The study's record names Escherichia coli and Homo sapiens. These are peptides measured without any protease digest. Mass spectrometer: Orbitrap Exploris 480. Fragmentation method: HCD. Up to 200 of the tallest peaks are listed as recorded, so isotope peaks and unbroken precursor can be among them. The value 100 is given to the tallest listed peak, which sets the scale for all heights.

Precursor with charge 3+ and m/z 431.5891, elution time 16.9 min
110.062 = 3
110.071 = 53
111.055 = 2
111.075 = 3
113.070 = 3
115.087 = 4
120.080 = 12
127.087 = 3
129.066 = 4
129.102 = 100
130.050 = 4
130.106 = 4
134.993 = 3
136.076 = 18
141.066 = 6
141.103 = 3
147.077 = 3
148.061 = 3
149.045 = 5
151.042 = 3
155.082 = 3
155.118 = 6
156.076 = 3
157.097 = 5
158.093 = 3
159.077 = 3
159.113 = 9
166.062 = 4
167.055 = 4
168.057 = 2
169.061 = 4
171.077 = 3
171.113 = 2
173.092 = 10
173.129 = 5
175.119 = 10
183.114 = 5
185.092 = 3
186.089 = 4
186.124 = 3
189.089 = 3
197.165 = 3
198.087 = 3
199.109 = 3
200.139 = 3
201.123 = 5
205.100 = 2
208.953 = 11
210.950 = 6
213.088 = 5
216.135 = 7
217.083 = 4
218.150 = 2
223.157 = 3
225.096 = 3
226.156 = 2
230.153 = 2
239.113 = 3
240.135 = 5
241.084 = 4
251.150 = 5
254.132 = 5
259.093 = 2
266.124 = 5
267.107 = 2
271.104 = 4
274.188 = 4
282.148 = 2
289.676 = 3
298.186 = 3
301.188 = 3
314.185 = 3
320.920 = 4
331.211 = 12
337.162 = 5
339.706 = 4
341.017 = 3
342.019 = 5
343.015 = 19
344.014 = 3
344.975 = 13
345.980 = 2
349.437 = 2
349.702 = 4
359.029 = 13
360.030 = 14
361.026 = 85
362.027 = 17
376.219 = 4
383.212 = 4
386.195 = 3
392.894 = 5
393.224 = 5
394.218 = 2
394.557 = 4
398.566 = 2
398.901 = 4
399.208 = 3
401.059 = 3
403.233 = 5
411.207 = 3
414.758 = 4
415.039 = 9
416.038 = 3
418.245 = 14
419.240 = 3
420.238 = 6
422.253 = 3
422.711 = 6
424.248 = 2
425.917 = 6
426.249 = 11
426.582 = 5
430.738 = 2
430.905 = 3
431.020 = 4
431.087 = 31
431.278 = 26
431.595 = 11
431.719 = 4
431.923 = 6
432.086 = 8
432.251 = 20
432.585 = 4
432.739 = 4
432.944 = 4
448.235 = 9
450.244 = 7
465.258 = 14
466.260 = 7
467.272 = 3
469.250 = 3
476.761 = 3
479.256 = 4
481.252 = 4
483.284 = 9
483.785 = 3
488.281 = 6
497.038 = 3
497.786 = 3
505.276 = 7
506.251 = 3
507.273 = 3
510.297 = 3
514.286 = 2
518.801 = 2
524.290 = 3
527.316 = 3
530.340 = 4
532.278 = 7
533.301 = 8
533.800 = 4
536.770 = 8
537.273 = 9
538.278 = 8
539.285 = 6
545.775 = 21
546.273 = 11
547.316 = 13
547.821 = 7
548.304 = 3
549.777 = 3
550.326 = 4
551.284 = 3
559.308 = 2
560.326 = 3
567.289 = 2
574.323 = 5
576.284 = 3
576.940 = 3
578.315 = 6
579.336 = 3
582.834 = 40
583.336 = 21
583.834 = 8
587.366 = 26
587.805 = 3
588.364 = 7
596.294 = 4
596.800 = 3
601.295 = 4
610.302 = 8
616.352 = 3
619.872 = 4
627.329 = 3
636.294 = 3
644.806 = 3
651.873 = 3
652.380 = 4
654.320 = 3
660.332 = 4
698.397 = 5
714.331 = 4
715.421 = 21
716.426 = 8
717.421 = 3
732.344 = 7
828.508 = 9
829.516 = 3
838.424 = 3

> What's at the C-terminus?
V, that is, valine.

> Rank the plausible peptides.
* KAGAHLQGGAKRV, 99%

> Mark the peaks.
mz,ion
274.19,y2+
530.34,y5+
587.37,y6+
715.42,y7+
828.51,y8+
414.76,y8++
483.28,y9++
518.80,y10++
547.32,y11++
582.83,y12++
200.14,b2+
465.26,b5+
289.68,b6++
510.30,b11++
698.40,y7-NH3+
349.70,y7-NH3++
574.32,y12-NH3++
183.11,b2-NH3+
240.14,b3-NH3+
120.08,b3-H2O++
448.24,b5-NH3+
560.33,b6-H2O+
579.34,b12-H2O++
425.92,prec-NH3+++
186.09,int(GGA)
266.12,int(GAH)
314.19,int(GGAK)
337.16,int(AGAH)
450.24,int(AHLQ)
110.07,Imm-H
111.08,Imm-H isotope
466.26,b5+ isotope
483.79,y9++ isotope
547.82,y11++ isotope
583.34,y12++ isotope
583.83,y12++ 2nd isotope
716.43,y7+ isotope
829.52,y8+ isotope

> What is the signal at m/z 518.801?
It is y10++ at m/z 518.801: the last 10 residues (AHLQGGAKRV), charge 2+.

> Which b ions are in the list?
b2, b5, b6 and b11.

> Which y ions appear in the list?
y2, y5, y6, y7, y8, y9, y10, y11 and y12.

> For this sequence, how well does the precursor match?
That is an error of -1.4 ppm, since the calculated m/z is 431.5897.